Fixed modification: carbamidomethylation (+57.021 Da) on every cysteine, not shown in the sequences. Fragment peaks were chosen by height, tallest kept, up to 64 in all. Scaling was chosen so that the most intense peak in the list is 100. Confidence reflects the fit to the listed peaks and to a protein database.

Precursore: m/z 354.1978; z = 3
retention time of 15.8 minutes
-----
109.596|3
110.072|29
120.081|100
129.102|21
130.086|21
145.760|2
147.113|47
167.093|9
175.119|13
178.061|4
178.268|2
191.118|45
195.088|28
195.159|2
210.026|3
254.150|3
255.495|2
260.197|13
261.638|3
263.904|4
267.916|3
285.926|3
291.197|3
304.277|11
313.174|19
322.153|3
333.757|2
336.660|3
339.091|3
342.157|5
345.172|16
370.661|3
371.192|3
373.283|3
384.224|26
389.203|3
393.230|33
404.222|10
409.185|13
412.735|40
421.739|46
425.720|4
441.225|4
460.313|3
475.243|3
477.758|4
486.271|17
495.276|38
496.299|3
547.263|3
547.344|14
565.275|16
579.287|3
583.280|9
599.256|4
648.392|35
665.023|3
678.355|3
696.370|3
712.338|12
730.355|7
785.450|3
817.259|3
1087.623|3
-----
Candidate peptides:
- AFGHTSSLIK, probability 99%
Precursor error: +0.3 ppm | Explained intensity: 72% | Neutral mass: 1059.572 Da | Residues the ladder does not order: none
What each peak is: [(120.081, "imm(F)"), (147.113, "y1"), (421.739, "y8++"), (191.118, "a2"), (412.735, "y8-H2O++"), (495.276, "y9++"), (648.392, "y6"), (393.230, "y7++"), (110.072, "imm(H)"), (195.088, "internal-GH"), (384.224, "y7-H2O++"), (130.086, "y1-NH3"), (129.102, "y1-H2O"), (486.271, "y9-H2O++"), (547.344, "y5"), (260.197, "y2"), (167.093, "internal-GH-CO"), (342.157, "internal-FGH"), (785.450, "y7"), (460.313, "y4"), (389.203, "internal-TSSL"), (373.283, "y3")]

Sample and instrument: The sample was obtained from Homo sapiens. Experimental condition: strain: U2OS; material: cells; method: Q Exactive HF; fraction: F5. The enzyme used for digestion was trypsin. Fragmentation type: HCD.